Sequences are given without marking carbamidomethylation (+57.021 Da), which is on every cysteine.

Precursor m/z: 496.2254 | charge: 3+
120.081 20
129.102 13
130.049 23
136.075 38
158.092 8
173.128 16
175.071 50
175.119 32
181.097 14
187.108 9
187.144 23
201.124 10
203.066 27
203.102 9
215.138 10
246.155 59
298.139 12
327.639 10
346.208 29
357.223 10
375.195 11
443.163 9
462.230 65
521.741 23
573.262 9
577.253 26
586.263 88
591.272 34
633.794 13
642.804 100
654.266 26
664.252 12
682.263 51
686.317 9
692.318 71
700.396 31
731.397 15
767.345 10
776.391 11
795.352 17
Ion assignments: 175.119: y1 +R, 246.155: y2 +A, 375.195: y3 +E, 462.230: y4 +S, 591.272: y5 +E, 692.318: y6 +T, 586.263: y10^2+, 642.804: y11^2+ +L, 686.317: y12^2+ +S, 203.066: b2 +DS, 682.263: b6, 795.352: b7 +L, 158.092: y1-NH3, 573.262: y5-H2O, 577.253: y10-H2O^2+, 633.794: y11-H2O^2+, 298.139: b3-H2O, 664.252: b6-H2O, 175.071: a2, 654.266: a6, 173.128: internal SL-CO, 187.144: internal TL-CO, 201.124: internal SL, 215.138: internal TL
Proposed peptide: DSLENTLTESEAR, carrying a sodium ion in place of a proton (+21.982 Da) at an undetermined site (0.90)

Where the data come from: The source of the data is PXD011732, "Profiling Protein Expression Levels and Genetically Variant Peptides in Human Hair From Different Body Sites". The sample analysed here came from Homo sapiens. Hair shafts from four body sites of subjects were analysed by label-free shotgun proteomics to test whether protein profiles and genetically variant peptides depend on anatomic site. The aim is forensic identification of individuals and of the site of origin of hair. Peptides were produced with trypsin as the protease. Which instrument and fragmentation? Q Exactive and HCD.